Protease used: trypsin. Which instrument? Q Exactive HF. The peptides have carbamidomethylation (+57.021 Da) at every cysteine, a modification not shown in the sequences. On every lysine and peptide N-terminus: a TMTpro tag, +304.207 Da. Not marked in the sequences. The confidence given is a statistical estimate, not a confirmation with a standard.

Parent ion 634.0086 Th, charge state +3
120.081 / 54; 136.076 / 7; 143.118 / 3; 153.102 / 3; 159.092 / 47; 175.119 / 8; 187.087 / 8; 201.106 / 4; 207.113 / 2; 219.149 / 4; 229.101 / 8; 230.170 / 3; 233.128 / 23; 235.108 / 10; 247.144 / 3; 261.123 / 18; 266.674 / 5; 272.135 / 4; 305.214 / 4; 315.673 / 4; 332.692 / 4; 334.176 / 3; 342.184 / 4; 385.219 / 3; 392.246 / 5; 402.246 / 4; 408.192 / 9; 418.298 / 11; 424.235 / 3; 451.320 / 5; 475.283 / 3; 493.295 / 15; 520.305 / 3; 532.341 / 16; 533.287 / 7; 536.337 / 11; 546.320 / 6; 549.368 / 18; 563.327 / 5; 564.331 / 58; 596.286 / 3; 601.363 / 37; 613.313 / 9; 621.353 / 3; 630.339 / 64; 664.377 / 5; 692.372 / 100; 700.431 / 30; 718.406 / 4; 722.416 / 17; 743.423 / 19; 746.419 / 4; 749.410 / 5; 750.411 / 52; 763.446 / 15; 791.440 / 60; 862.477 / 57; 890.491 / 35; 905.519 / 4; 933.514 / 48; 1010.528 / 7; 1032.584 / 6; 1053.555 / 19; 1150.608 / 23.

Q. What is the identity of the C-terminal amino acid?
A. The residue is arginine (R).

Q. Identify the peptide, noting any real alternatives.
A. {"STAWPYFLPMLNR": "99%"}

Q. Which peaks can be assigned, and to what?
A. 120.081 is immonium F | 136.076 is immonium Y | 159.092 is immonium W | 175.119 is y1 | 201.106 is internal-PM-CO | 229.101 is internal-PM | 233.128 is internal-PY-CO | 261.123 is internal-PY | 272.135 is y2-NH3 | 305.214 is tag ion | 315.673 is y5^2 | 342.184 is internal-LPM | 385.219 is y3-NH3 | 392.246 is b1 | 402.246 is y3 | 408.192 is internal-PYF | 475.283 is b2-H2O | 493.295 is b2 | 533.287 is y4 | 536.337 is a3 | 546.320 is b3-H2O | 564.331 is b3 | 613.313 is y5-NH3 | 630.339 is y5 | 722.416 is a4 | 743.423 is y6 | 750.411 is b4 | 890.491 is y7 | 1010.528 is b6 | 1053.555 is y8 | 1150.608 is y9

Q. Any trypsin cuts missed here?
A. Zero missed sites.

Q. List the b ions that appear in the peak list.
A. b1, b2, b3, b4 and b6.